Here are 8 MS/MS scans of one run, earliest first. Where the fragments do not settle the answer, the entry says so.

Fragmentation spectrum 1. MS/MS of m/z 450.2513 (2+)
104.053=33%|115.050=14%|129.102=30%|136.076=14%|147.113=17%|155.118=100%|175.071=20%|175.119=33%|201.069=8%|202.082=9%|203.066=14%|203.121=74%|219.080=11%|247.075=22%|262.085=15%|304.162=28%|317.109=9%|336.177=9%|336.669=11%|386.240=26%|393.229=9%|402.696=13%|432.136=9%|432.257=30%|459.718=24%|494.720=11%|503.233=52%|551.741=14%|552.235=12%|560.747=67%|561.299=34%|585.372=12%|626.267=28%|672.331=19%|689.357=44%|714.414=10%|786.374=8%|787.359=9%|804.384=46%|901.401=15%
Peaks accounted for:
147.113 → y1 +K
386.240 → y4 +PAA
585.372 → y6 +AK
714.414 → y7 +E
393.229 → y8++ +A
115.050 → b1 +[Carbamyl]-A
129.102 → y1-H2O
Candidate: [Carbamyl]-AAEAKPAAK (doubtful, 35%) or other (leaning, 65%)

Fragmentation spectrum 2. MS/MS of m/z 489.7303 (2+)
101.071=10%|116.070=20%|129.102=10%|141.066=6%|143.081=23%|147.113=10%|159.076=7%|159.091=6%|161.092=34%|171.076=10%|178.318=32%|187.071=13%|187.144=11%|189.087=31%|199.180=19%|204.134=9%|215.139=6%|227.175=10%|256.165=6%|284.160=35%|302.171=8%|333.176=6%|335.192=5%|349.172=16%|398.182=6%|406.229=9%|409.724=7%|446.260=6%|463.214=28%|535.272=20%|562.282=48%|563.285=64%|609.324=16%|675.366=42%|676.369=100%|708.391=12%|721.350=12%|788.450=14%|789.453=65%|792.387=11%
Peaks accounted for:
147.113 → y1 +K
335.192 → y3 +TS
406.229 → y4 +A
535.272 → y5 +E
721.350 → y6 +W
792.387 → y7 +A
187.071 → b2 +AD
129.102 → y1-H2O
159.076 → a2
159.091 → W immonium
Candidate: ADAWEATSK (fairly confident, 90%)
Precursor mass error: +0.6 ppm | Share of listed intensity explained: 13%

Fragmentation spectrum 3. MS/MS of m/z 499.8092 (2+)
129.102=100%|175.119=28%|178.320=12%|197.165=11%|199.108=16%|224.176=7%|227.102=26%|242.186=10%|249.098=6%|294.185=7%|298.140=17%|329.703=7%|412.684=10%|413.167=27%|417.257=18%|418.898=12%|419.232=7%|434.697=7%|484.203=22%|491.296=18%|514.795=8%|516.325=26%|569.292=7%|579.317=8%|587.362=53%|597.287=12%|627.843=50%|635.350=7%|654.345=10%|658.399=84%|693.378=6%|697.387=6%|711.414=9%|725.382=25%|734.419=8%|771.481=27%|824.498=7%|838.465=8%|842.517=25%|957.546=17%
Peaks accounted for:
175.119 → y1 +R
711.414 → b7
824.498 → b8 +I
491.296 → p-NH3++
Candidate: LAREAGLIR (tentative, 40%) or RAALEGLLR (doubtful, 20%) or other (tentative, 40%)

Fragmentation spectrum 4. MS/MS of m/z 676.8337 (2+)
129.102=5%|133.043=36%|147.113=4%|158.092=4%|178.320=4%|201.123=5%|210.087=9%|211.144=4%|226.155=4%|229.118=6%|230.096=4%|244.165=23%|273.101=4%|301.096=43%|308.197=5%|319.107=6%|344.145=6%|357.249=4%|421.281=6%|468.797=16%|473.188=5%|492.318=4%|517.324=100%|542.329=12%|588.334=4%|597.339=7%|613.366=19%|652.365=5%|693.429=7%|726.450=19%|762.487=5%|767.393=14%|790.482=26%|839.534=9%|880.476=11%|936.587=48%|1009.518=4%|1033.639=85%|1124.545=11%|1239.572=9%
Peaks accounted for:
147.113 → y1 +K
652.365 → y5
767.393 → y6 +D
880.476 → y7 +I
1009.518 → y8 +E
1124.545 → y9 +D
1239.572 → y10 +D
229.118 → b2 +LD
344.145 → b3 +D
473.188 → b4 +E
129.102 → y1-H2O
201.123 → a2
Candidate: LDDEIDTQYLK (fairly confident, 90%)
Precursor mass error: +1.6 ppm | Share of listed intensity explained: 14%

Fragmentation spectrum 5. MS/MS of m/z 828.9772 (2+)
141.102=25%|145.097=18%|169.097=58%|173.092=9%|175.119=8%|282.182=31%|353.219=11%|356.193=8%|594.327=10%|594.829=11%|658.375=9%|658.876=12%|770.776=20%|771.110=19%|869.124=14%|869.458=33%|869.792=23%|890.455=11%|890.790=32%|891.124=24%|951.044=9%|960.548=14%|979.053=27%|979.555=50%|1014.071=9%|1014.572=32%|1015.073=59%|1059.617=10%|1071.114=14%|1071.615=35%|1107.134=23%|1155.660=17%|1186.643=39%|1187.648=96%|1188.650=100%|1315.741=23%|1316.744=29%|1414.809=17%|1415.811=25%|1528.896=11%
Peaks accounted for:
175.119 → y1 +R
960.548 → y8
1059.617 → y9 +V
356.193 → b3 +INQ
Candidate: INQLQVLQTLQTTR selected as M+1 (tentative, 55%) or INQLQ[Deamidated]VLQTLQTTR (doubtful, 5%) or other (tentative, 40%)

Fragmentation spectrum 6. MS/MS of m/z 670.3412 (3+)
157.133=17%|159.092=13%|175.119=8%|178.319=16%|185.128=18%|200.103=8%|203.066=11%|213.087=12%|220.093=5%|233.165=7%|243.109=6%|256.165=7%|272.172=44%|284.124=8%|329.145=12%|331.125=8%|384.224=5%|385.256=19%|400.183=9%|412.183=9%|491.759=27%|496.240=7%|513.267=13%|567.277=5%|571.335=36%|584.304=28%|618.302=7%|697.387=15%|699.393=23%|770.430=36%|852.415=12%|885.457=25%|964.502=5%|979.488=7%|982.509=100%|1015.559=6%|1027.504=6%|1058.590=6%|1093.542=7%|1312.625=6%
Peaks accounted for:
175.119 → y1 +R
982.509 → y9
491.759 → y9++
584.304 → y11++ +GQ
329.145 → b3 +NDV
1027.504 → b10
618.302 → b12++ +AH
964.502 → y9-H2O
1093.542 → y10-NH3
412.183 → b4-H2O
Candidate: NDVTLIDAGQAHGQLVN[Deamidated]SR (doubtful, 15%) or NDVTLIDAGQAHGQ[Deamidated]LVNSR (doubtful, 15%) or other (leaning, 70%)

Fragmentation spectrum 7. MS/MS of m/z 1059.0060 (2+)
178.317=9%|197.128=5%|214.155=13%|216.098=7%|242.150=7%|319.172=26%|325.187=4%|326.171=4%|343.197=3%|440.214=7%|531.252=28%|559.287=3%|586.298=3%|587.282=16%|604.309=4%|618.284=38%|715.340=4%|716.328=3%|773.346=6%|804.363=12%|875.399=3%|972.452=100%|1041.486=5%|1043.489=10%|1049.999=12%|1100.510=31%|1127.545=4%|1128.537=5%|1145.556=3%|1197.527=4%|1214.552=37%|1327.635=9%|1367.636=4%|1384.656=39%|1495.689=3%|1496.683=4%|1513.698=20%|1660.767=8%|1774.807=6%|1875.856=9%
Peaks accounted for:
319.172 → y3 +GSR
531.252 → y5 +PD
618.284 → y6 +S
804.363 → y7 +W
875.399 → y8 +A
972.452 → y9 +P
1043.489 → y10 +A
1100.510 → y11 +G
1214.552 → y12 +N
1327.635 → y13 +L
1384.656 → y14 +G
1513.698 → y15 +E
1660.767 → y16 +F
1774.807 → y17 +N
1875.856 → y18 +T
242.150 → b2 +QI
343.197 → b3 +T
604.309 → b5 +NF
1145.556 → b11
1197.527 → y12-NH3
1367.636 → y14-NH3
1495.689 → y15-H2O
1496.683 → y15-NH3
325.187 → b3-H2O
326.171 → b3-NH3
440.214 → b4-NH3
586.298 → b5-H2O
587.282 → b5-NH3
715.340 → b6-H2O
716.328 → b6-NH3
773.346 → b7-NH3
1127.545 → b11-H2O
1128.537 → b11-NH3
214.155 → a2
1049.999 → p-H2O++
216.098 → TN internal
Candidate: QITNFEGLNGAPAWSPDGSR (confident, 99%)
Precursor mass error: +0.0 ppm | Share of listed intensity explained: 96%

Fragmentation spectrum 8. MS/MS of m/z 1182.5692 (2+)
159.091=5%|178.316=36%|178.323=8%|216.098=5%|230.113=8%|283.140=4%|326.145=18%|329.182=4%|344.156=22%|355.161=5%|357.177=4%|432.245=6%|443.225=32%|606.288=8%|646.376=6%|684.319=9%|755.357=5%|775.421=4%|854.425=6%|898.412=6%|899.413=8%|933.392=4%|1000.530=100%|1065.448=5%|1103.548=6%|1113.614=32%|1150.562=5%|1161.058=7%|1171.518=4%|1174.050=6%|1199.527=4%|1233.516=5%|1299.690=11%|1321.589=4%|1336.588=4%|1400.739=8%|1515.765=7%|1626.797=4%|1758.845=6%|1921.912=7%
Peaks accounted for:
432.245 → y4
646.376 → y6 +TL
775.421 → y7 +E
1000.530 → y9 +PQ
1113.614 → y10 +L
1299.690 → y11 +W
1400.739 → y12 +T
1515.765 → y13 +D
1758.845 → y15 +DQ
1921.912 → y16 +Y
216.098 → b2 +[Carbamyl]-AT
344.156 → b3 +Q
443.225 → b4 +V
606.288 → b5 +Y
1065.448 → b9
1626.797 → y14-NH3
326.145 → b3-H2O
1233.516 → b10-H2O
1174.050 → p-NH3++
230.113 → TQ internal
329.182 → TQV internal
355.161 → PQE internal
684.319 → PQETLD internal
159.091 → W immonium
Candidate: [Carbamyl]-ATQVYDQDTWLPQETLDAVK (fairly confident, 85%) or other (doubtful, 15%)
Precursor mass error: -1.8 ppm | Share of listed intensity explained: 74%

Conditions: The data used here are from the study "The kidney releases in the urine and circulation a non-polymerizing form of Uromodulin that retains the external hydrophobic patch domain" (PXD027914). Recorded for this sample: organism: Homo sapiens; method: Orbitrap Fusion Lumos, trypsin digest, EThcD. Peptides were produced with trypsin as the protease. Note that fragmentation was by HCD.